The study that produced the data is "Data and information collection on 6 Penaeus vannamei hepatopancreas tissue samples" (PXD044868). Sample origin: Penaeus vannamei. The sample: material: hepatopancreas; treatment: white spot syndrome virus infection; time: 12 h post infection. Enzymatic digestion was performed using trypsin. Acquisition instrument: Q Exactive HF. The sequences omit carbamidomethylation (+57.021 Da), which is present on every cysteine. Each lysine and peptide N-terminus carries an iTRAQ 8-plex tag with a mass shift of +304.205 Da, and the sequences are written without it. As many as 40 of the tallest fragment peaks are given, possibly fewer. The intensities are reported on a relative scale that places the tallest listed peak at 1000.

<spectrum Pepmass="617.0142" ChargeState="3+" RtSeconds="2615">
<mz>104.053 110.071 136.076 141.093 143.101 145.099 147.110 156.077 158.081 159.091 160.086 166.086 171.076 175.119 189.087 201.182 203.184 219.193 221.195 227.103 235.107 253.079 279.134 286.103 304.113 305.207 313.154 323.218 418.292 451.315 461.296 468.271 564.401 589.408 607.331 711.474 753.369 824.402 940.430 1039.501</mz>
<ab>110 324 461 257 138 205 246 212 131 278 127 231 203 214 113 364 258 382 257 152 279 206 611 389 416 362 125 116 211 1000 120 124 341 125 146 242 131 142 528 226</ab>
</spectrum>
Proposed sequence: SQSMSDVVFLK, 99%
Modifications: only the fixed ones
Molecular formula: C68[13C]14H137N19[15N]2O24S
Calculated mass: 1848.0276 Da
Mass error: -3.7 ppm
Share of listed intensity explained: 25%
Bond coverage: 6 of 10
Peptide ends: one end was not made by the enzyme
Ions assigned:
ion	m/z
y1	451.315
y2	564.401
y3	711.474
b3	607.331
b6	940.430
b7	1039.501
immonium M	104.053